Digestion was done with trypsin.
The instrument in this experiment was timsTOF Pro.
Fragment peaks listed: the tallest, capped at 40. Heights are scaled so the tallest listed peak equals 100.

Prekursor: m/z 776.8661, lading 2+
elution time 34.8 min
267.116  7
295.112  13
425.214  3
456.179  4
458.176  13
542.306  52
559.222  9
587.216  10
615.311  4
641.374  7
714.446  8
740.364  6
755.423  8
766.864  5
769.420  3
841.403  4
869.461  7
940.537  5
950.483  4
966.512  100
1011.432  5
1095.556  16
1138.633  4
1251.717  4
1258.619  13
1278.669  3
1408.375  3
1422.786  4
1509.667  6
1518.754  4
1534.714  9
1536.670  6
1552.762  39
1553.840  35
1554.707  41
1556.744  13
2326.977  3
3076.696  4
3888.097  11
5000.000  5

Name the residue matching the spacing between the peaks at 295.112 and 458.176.
The gap equals 163.064 and corresponds to tyrosine (Y), which has a residue mass of 163.063.

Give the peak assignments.
542.306  y(5)+
641.374  y(6)+
755.423  y(7)+
869.461  y(8)+
966.512  y(9)+
1095.556  y(10)+
1258.619  y(11)+
295.112  b(2)+
458.176  b(3)+
587.216  b(4)+
1011.432  b(8)+
267.116  a(2)+
559.222  a(4)+
425.214  int. PNNV
456.179  int. YYE

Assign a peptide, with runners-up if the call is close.
MYYEPNNVPAQAR
Reliability: firm

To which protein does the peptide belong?
Phospholipid-transporting ATPase (EDS130_LOCUS8266, A0A813XIH9, Adineta ricciae), residues 400 to 412; the same sequence is also encoded elsewhere (other genes: 9).